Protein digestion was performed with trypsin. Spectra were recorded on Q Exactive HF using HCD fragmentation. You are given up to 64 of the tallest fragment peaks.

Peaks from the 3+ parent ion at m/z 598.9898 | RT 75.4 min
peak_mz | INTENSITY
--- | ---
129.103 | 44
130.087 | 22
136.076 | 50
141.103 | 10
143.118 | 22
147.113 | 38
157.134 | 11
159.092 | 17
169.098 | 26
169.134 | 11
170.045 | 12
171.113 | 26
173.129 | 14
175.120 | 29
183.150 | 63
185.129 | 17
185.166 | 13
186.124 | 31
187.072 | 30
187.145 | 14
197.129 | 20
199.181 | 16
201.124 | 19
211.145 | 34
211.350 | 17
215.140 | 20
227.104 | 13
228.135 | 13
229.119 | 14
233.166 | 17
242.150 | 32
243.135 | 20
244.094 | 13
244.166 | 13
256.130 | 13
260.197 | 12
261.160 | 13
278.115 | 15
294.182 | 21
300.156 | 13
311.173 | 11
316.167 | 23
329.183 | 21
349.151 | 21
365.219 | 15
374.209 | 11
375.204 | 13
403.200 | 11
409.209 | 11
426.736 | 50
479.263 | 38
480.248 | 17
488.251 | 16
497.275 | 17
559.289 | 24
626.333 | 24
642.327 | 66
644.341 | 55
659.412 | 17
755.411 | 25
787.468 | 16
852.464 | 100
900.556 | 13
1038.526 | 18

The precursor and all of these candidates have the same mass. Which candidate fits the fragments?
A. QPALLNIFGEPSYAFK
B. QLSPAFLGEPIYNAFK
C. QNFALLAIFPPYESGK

Candidate B, QLSPAFLGEPIYNAFK. Matched ions (b and y): 3 for A, 13 for B and 1 for C.

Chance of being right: 99%
Peak labels:
129.103	y1-H2O
130.087	y1-NH3
136.076	imm Y
141.103	internal PA-CO
143.118	internal LG-CO
147.113	y1
169.098	internal PA
171.113	internal LG
173.129	internal LS-CO
183.150	internal PI-CO
187.072	internal GE
201.124	internal LS
211.145	internal PI
227.104	internal EP
233.166	internal FL-CO
242.150	b2
256.130	internal SPA
261.160	internal FL
278.115	internal YN
294.182	y2
300.156	internal LGE
311.173	b3-H2O
316.167	internal PAF
329.183	b3
349.151	internal YNA
365.219	y3
374.209	internal PIY
403.200	internal SPAF
409.209	b4-NH3
426.736	y7(2+)
479.263	y4
480.248	b5-NH3
488.251	internal PIYN
497.275	b5
559.289	internal PIYNA
626.333	b6-H2O
642.327	y5
644.341	b6
755.411	y6
852.464	y7
1038.526	y9